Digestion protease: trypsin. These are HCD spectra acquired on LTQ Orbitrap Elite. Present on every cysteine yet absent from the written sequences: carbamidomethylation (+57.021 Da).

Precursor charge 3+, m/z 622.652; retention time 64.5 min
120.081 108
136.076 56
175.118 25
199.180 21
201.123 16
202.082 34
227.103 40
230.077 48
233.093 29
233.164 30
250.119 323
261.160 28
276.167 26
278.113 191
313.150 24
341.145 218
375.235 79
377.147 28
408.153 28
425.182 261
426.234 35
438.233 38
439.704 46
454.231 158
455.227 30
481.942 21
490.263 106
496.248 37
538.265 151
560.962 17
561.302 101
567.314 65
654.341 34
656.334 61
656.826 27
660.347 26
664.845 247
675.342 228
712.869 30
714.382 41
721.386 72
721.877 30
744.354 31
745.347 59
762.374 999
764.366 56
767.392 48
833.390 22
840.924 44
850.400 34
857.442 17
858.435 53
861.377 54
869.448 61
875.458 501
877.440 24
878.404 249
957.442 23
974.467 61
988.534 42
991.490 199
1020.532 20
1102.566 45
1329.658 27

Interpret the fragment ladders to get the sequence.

For precursor m/z 622.652 and charge 3+: neutral mass 1864.934 Da.

y ladder as read from the C-terminus, with water plus a proton (19.018) as the base:
y1 175.118: +156.100 = R
y2 276.167: +101.049 = T
y3 375.235: +99.068 = V
y4 490.263: +115.028 = D
y5 561.302: +71.039 = A
y6 675.342: +114.040 = N
y7 762.374: +87.032 = S
y8 875.458: +113.084 = L/I
y9 988.534: +113.076 = L/I
The gap from the last y ion to the whole peptide (MH+) is 877.41, which corresponds to an unread stretch

b fragments, read from the N-terminus, starting with one proton (1.007):
b2 278.113: +277.106 = maybe N + Y; order not shown
b3 425.182: +147.069 = F
b4 538.265: +113.083 = L/I
b6 764.366: +226.101 = maybe E + P; order not shown
b7 878.404: +114.038 = N
b8 991.490: +113.086 = L/I

From these steps alone: <gap 277.106>FL<gap 226.101>NLLSNADVTR. Mass does not tell L from I, so L stands for either.

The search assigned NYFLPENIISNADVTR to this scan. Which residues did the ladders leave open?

277.106 = NY (calculated 277.106)
226.101 = PE (calculated 226.095)
The whole peptide comes to 1864.932 Da, against 1864.934 measured.

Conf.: 99%
Peaks accounted for:
y1: 175.118
y2: 276.167
y3: 375.235
y4: 490.263
y5: 561.302
y6: 675.342
y7: 762.374
y8: 875.458
y8^2: 438.233
y9: 988.534
y12^2: 664.845
y13^2: 721.386
b2: 278.113
b3: 425.182
b4: 538.265
b6: 764.366
b7: 878.404
b8: 991.490
y7-NH3: 745.347
y8-H2O: 857.442
y8-NH3: 858.435
y12-NH3^2: 656.334
y13-NH3^2: 712.869
b3-NH3: 408.153
b7-NH3: 861.377
b8-NH3: 974.467
a2: 250.119
internal IS: 201.123
internal SN: 202.082
internal PE: 227.103
internal FL-CO: 233.164
internal FL: 261.160
internal PEN: 341.145
internal LPEN: 454.231
internal PENII: 567.314
internal PENIIS: 654.341
F immonium: 120.081
Y immonium: 136.076